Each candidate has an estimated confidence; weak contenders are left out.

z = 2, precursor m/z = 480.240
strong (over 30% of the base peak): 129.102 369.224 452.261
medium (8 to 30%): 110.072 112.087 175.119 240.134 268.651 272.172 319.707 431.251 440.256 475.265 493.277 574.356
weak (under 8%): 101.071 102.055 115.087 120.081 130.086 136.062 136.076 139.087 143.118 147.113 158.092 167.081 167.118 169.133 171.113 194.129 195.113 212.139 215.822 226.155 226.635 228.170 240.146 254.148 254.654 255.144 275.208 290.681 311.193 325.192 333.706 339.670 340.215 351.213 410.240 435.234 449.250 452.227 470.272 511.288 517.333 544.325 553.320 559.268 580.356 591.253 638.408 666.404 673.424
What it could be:
* GIVPS[+79.9663]GPPR	0.98
Mods: phosphorylation on S5
Theoretical neutral mass: 958.4637 Da
Share of listed intensity explained: 30%
Bonds covered: 4 of 8
Order not fixed by the main ion series: G1-I2, V3-G6
Peaks accounted for: 175.119 = y1 | 272.172 = y2 | 369.224 = y3 | 171.113 = b2 | 591.253 = b6 | 158.092 = y1-NH3 | 255.144 = y2-NH3 | 351.213 = y3-H2O | 493.277 = b6-H3PO4 | 143.118 = a2 | 431.251 = p-H3PO4^2 | 112.087 = immonium R-NH3

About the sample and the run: The biological source of the sample is Homo sapiens. Sample details: material: cultured cells (cell line). Acquired on Q Exactive HF.